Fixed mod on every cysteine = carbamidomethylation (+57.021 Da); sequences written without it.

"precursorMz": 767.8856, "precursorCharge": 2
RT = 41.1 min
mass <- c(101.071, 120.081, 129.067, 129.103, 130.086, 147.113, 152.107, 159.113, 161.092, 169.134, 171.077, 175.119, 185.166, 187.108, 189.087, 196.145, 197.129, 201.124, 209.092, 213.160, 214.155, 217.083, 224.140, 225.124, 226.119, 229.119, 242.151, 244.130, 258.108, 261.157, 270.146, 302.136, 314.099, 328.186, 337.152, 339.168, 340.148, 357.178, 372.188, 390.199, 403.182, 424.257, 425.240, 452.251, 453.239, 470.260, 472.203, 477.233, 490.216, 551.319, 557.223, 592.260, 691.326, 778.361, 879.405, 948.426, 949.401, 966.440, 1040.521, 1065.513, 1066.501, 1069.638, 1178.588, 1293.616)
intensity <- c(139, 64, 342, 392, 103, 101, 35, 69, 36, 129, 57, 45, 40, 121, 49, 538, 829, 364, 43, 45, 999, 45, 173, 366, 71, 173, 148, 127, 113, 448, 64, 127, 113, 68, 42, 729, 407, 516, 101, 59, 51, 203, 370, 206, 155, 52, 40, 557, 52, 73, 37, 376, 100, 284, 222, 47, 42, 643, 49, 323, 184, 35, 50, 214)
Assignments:
* 101.07 = a1
* 129.10 = y1-H2O
* 130.09 = y1-NH3
* 147.11 = y1
* 159.11 = internal VS-CO
* 161.09 = internal ST-CO
* 171.08 = internal ST-H2O
* 185.17 = internal IV-CO
* 187.11 = internal VS
* 189.09 = internal ST
* 201.12 = internal ID-CO
* 213.16 = internal IV
* 214.16 = a2
* 217.08 = internal SE
* 224.14 = b2-H2O
* 225.12 = b2-NH3
* 229.12 = internal ID
* 242.15 = b2
* 244.13 = y2-NH3
* 261.16 = y2
* 302.14 = internal SVD
* 328.19 = internal DIV
* 339.17 = b3-H2O
* 340.15 = b3-NH3
* 357.18 = b3
* 372.19 = y3-H2O
* 390.20 = y3
* 403.18 = internal TSVD
* 452.25 = b4-H2O
* 453.24 = b4-NH3
* 470.26 = b4
* 477.23 = y4
* 551.32 = b5-H2O
* 592.26 = y5
* 691.33 = y6
* 778.36 = y7
* 879.41 = y8
* 948.43 = y9-H2O
* 949.40 = y9-NH3
* 966.44 = y9
* 1040.52 = b10-H2O
* 1065.51 = y10
* 1178.59 = y11
* 1293.62 = y12
Shortlist:
- QIDIVSTSVDSENK	confident
Chemical formula: C63H107N17O27; Calculated monoisotopic mass: 1533.7522 Da; Precursor mass error: +2.9 ppm; Intensity explained: 74%; Bonds covered: 12 of 13; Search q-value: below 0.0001; Precursor neutral mass: 1533.757 Da; Order taken from the database: Q1-I2

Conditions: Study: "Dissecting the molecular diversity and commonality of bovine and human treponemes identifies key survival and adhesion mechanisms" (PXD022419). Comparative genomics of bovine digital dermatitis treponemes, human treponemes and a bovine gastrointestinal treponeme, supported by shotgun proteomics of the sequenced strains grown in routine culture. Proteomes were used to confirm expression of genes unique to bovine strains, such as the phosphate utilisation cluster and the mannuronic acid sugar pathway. Sample details: material: cell pellet. The digesting enzyme was trypsin. The measurements were made on Q Exactive.